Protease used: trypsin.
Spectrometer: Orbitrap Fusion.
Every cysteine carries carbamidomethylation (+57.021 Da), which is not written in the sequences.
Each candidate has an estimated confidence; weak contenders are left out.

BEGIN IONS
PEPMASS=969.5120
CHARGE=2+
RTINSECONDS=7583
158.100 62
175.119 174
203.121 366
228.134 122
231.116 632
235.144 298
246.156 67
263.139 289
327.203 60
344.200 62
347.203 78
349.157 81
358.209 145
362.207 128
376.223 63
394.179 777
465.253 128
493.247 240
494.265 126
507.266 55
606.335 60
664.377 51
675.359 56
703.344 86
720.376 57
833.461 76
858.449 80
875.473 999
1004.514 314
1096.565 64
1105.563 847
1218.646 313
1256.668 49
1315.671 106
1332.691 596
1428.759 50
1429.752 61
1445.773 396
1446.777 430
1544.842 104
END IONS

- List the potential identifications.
  1. MVYVLNLTEPNGLFTAR 0.99

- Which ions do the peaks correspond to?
  y1 175.119; a2 203.121; internal LN 228.134; b2 231.116; internal VY-28 235.144; y2 246.156; internal VY 263.139; internal VLN 327.203; y3 347.203; internal VYV 362.207; internal YVL 376.223; b3 394.179; a4 465.253; b4 493.247; b5 606.335; y6 664.377; b6-17 703.344; b6 720.376; b7 833.461; y8-17 858.449; y8 875.473; y9 1004.514; y10 1105.563; y11 1218.646; y12-17 1315.671; y12 1332.691; y13-17 1428.759; y13-17+i 1429.752; y13 1445.773; y13+i 1446.777; y14 1544.842

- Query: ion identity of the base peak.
  m/z 875.473 = y8; the last 8 residues (PNGLFTAR), charge 1+.

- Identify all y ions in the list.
  y1, y2, y3, y6, y8, y9, y10, y11, y12, y13 and y14.

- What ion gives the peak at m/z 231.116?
  The peak at m/z 231.116 is the ion b2, which here means the first 2 residues (MV), charge 1+.

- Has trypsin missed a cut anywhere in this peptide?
  Zero.